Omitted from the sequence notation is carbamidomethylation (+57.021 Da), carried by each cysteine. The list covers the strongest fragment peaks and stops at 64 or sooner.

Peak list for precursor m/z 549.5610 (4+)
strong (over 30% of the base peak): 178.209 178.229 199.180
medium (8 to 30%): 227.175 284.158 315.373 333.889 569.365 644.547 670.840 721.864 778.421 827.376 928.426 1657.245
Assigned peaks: y7 (827.38); y8 +T (928.43); y11++ +GK(gg)L (670.84); b3-H2O (284.16)
Hits:
#1 STLLLLLTGK(gg)LTPTHGEMR (0.60)
Observed mass: 2194.215 Da

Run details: Biological source: Homo sapiens. The sample: strain: HEK293T; material: cells; genotype: mysterin RING finger and RZ finger mutant (H4014N/H4509A) overexpression; extract: K-ε-GG ubiquitin remnant peptide enrichment. The peptides come from proteins digested with trypsin. Setup: Orbitrap Fusion Lumos, HCD.